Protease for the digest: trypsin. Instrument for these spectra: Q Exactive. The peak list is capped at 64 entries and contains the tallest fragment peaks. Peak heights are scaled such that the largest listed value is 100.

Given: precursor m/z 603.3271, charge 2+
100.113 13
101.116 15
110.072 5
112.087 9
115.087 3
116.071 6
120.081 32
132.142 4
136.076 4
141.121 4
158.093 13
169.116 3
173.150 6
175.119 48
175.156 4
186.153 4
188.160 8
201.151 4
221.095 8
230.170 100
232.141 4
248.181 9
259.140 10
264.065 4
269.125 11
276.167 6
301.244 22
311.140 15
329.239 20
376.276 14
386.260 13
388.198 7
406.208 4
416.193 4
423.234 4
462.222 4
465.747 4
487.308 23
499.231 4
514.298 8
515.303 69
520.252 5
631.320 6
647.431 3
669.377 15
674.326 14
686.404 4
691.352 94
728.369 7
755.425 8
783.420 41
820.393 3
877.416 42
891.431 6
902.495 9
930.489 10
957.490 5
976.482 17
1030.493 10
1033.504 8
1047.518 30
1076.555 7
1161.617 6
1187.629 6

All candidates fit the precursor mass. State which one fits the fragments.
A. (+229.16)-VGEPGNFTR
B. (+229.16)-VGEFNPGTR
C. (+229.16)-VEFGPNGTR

A ((+229.16)-VGEPGNFTR). The number of matched b and y ions is 12 for A, 9 for B and 5 for C.

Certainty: 0.99
Peak identities: [(230.170, "whole tag"), (691.352, "y6"), (515.303, "b3"), (175.119, "y1"), (877.416, "y8"), (783.420, "b6"), (120.081, "F immonium"), (487.308, "a3"), (301.244, "a1"), (329.239, "b1"), (669.377, "b5"), (674.326, "y6-NH3"), (386.260, "b2"), (158.093, "y1-NH3"), (269.125, "int PGN"), (259.140, "y2-NH3"), (930.489, "b7"), (112.087, "R-NH3 immonium"), (902.495, "a7"), (755.425, "a6"), (276.167, "y2"), (520.252, "y4-NH3"), (416.193, "int PGNF"), (406.208, "y3-NH3"), (423.234, "y3"), (820.393, "y7")]